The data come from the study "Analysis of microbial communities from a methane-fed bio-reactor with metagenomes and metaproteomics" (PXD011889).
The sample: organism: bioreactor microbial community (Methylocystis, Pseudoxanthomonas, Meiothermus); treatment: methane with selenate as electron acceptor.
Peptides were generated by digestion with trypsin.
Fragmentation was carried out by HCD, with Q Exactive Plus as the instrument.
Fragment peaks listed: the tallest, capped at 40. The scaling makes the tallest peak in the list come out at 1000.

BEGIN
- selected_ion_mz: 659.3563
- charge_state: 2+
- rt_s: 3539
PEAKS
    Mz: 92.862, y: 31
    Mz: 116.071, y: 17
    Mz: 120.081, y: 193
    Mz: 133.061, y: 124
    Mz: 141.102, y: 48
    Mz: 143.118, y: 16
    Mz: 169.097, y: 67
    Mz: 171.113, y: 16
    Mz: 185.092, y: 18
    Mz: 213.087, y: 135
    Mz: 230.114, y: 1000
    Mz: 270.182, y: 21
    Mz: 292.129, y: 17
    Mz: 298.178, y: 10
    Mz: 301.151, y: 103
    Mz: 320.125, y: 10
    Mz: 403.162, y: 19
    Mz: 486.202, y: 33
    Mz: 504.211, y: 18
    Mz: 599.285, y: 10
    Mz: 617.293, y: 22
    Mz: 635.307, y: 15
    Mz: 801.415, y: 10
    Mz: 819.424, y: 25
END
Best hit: DGFTTLLAVVAPN (prob. 99%)
Modifications: none
Monoisotopic mass: 1316.6976 Da
Precursor error: +0.3 ppm
Bond coverage: 6 of 12
Cleavage: one end was not made by the enzyme
Fragment matches:
- y(1) +N, 133.061
- y(2) +P, 230.114
- y(3) +A, 301.151
- b(3) +DGF, 320.125
- b(6) +TTL, 635.307
- b(8) +LA, 819.424
- y(2)-NH3, 213.087
- b(4)-H2O, 403.162
- b(5)-H2O, 504.211
- b(6)-H2O, 617.293
- b(8)-H2O, 801.415
- a(3), 292.129
- int AP-CO, 141.102
- int AV-CO, 143.118
- int AP, 169.097
- int AV, 171.113
- int AVV, 270.182
- Imm-F, 120.081